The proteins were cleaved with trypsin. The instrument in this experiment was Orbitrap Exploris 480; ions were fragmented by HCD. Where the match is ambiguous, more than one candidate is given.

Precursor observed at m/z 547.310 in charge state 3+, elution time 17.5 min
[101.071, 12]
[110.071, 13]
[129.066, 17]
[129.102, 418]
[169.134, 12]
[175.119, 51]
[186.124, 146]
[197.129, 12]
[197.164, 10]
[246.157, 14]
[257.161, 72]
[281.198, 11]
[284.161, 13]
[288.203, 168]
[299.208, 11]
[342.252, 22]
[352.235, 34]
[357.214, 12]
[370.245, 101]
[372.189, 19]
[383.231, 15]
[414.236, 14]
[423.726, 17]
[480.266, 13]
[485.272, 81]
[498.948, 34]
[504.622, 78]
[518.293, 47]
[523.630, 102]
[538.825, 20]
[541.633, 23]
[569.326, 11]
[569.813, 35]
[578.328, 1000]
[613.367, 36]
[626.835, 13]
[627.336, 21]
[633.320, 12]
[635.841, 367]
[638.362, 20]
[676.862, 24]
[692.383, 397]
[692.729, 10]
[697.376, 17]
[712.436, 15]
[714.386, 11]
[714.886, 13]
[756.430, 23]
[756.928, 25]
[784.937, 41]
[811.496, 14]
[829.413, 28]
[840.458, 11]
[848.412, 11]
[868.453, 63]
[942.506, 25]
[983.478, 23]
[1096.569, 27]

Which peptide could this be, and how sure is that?
1. AGKIDPVIGRDTEIR (99%)

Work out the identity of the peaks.
a2 = 101.071, b2 = 129.066, internal PV-CO = 169.134, y1 = 175.119, internal GK = 186.124, internal PV = 197.129, b3 = 257.161, y2 = 288.203, internal GKI = 299.208, a4 = 342.252, b4-H2O = 352.235, internal KID = 357.214, b4 = 370.245, internal GKID = 414.236, y7++ = 423.726, y8++ = 480.266, b5 = 485.272, y13+++ = 504.622, y4 = 518.293, y14+++ = 523.630, prec-NH3+++ = 541.633, y10-H2O++ = 569.326, y10-NH3++ = 569.813, y10++ = 578.328, y11-H2O++ = 626.835, y5 = 633.320, y11++ = 635.841, internal PVIGRD = 638.362, b13++ = 676.862, y12++ = 692.383, y13++ = 756.430, y13++ iso1 = 756.928, y14++ = 784.937, y7-NH3 = 829.413, y8-NH3 = 942.506